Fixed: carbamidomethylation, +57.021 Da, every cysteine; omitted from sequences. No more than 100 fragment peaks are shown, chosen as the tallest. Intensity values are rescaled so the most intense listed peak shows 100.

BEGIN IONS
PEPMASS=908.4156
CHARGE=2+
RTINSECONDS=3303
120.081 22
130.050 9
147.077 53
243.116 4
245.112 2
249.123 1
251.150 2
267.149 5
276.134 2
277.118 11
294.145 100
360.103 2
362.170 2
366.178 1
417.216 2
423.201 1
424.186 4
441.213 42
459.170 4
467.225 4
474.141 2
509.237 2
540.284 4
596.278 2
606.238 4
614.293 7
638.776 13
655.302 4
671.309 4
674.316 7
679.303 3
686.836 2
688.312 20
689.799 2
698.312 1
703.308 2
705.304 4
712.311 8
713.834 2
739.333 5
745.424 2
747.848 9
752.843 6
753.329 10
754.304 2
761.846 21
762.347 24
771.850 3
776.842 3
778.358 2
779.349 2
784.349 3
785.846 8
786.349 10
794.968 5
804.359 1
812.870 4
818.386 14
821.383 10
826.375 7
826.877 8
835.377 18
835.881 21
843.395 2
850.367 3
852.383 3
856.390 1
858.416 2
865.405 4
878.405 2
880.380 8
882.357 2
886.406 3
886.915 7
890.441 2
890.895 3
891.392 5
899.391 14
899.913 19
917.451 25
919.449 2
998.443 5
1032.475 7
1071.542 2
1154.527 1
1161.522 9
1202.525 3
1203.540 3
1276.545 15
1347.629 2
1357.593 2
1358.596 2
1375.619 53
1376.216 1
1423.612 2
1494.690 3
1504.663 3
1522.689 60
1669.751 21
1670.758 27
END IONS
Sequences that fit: {"LHDTFGFVDEDVFFQ": 0.99}
Calculated mass: 1814.8152 Da | Bond coverage: 13 of 14 | Measured neutral mass: 1814.817 Da | Order not fixed by the main ion series: L1-H2
Labelled peaks:
* 147.077 = y1
* 294.145 = y2
* 441.213 = y3
* 540.284 = y4
* 655.302 = y5
* 784.349 = y6
* 998.443 = y8
* 1202.525 = y10
* 251.150 = b2
* 366.178 = b3
* 467.225 = b4
* 614.293 = b5
* 671.309 = b6
* 818.386 = b7
* 917.451 = b8
* 1032.475 = b9
* 1161.522 = b10
* 1276.545 = b11
* 638.776 = b11²⁺
* 1375.619 = b12
* 688.312 = b12²⁺
* 1522.689 = b13
* 761.846 = b13²⁺
* 1669.751 = b14
* 835.377 = b14²⁺
* 130.050 = y1-NH3
* 276.134 = y2-H2O
* 277.118 = y2-NH3
* 423.201 = y3-H2O
* 424.186 = y3-NH3
* 882.357 = y7-NH3
* 596.278 = b5-H2O
* 1357.593 = b12-H2O
* 679.303 = b12-H2O²⁺
* 1504.663 = b13-H2O
* 752.843 = b13-H2O²⁺
* 826.375 = b14-H2O²⁺
* 1347.629 = a12
* 1494.690 = a13
* 249.123 = internal TF
* 360.103 = internal DED
* 362.170 = internal FVD
* 459.170 = internal VDED
* 509.237 = internal DVFF
* 120.081 = imm. F
* 762.347 = b13²⁺ isotope
* 826.877 = b14-H2O²⁺ isotope
* 835.881 = b14²⁺ isotope
* 1358.596 = b12-H2O isotope
* 1670.758 = b14 isotope

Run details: Precursors were fragmented using HCD. No biological sample was used; the peptides were synthesised.